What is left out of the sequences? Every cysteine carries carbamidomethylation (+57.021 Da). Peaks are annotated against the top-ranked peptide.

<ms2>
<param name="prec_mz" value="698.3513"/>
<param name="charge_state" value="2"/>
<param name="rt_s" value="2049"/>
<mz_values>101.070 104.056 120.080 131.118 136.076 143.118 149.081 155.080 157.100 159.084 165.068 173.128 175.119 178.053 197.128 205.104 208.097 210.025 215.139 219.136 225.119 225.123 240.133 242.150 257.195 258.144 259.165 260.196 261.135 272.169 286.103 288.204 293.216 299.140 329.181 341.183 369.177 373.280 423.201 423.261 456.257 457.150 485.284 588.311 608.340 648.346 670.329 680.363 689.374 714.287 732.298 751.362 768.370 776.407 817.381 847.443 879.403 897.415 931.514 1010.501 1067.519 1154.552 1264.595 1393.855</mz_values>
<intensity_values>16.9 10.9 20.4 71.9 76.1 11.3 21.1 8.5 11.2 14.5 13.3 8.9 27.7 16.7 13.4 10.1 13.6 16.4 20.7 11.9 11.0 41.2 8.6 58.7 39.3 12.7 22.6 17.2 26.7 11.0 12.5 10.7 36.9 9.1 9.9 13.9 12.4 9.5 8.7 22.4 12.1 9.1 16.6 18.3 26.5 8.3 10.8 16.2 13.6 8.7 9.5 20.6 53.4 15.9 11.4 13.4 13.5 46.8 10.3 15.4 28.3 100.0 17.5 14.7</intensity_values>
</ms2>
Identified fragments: 101.070: Imm-Q; 136.076: Imm-Y; 225.123: b2-NH3; 240.133: int(SGL-H2O); 242.150: b2; 258.144: int(SGL); 260.196: y2; 329.181: b3; 369.177: b4-NH3; 423.261: y3; 608.340: y6; 768.370: y7; 879.403: y8-H2O; 897.415: y8; 1010.501: y9; 1067.519: y10; 1154.552: y11; 1264.595: y12-H2O
Peptide matches: {"LQSGLECGGAYLK": 0.99}
Modified residues: only the fixed ones
Intensity explained: 44%
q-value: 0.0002

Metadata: Recorded for this sample: organism: Physcomitrella patens. Digestion: trypsin. The instrument in this experiment was Q Exactive.